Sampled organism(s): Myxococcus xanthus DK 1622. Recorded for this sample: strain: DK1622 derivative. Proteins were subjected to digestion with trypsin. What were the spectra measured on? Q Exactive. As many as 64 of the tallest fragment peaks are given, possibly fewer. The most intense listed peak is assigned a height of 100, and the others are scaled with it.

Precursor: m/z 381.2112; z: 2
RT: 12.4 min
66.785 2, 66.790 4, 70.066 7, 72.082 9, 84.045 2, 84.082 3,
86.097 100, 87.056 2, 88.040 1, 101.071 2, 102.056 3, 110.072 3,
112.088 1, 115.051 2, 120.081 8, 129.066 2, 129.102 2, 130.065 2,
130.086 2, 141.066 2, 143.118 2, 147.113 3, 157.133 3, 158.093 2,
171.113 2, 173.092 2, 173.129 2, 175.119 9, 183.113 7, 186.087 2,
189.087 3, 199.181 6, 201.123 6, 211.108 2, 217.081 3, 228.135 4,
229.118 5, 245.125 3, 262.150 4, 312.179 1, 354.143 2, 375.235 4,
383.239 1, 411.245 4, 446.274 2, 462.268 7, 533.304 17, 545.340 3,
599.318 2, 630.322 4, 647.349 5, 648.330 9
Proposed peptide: VEGTLSR 60%; or other 40%
Neutral mass: 760.408 Da
Peaks accounted for: y1 (175.12); y2 (262.15); y3 (375.24); y5 (533.30); b2 (229.12); y1-NH3 (158.09); y2-NH3 (245.13); b2-H2O (211.11); a2 (201.12); immonium V (72.08); immonium E-H2O (84.05); immonium L/I (86.10); immonium E (102.06); immonium R-NH3 (112.09)